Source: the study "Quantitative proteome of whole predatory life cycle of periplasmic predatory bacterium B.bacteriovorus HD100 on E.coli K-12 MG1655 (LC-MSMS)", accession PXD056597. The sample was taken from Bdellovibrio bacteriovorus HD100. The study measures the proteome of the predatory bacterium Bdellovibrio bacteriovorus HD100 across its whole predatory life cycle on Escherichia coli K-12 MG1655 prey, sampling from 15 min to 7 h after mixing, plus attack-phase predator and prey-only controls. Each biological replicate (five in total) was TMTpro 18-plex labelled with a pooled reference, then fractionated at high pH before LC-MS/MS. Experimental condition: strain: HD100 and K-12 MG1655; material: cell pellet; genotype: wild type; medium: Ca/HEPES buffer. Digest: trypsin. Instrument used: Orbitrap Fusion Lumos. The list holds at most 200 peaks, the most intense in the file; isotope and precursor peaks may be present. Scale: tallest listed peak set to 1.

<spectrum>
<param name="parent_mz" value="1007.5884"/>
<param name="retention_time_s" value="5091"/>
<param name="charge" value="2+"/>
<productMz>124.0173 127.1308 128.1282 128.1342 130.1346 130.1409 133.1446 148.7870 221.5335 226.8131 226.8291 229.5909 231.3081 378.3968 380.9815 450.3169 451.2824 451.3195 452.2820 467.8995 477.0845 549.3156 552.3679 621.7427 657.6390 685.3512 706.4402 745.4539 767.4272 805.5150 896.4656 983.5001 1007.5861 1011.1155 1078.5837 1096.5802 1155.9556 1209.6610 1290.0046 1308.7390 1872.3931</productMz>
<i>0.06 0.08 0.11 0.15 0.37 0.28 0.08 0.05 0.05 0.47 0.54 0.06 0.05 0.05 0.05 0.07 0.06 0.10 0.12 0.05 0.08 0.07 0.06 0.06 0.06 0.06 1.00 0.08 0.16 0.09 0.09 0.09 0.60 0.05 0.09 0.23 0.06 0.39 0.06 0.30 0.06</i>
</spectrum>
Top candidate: [TMTpro]-FLSDESLLVPGTK[TMTpro]
Confidence: secure, 99%
Other possibilities: none in contention
Formula: C80[13C]14H154N16[15N]4O27 | Calculated mass: 2013.1643 Da | Precursor mass error: -1.0 ppm | Explained intensity: 67% | Cleavages seen: 9 of 12 | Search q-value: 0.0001 | Taxon: Bdellovibrio bacteriovorus | Observed mass: 2013.162 Da | Order taken from the database: L2-D4, P10-G11
Assignments: 451.3195 y1, 552.3679 y2, 706.4402 y4, 805.5150 y5, 452.2820 b1, 767.4272 b4, 896.4656 b5, 983.5001 b6, 1096.5802 b7, 1209.6610 b8, 1308.7390 b9, 451.2824 y6-NH3(2+), 1078.5837 b7-H2O, 1007.5861 precursor(2+), 127.1308 reporter, 128.1282 reporter, 128.1342 reporter, 130.1346 reporter, 130.1409 reporter, 133.1446 reporter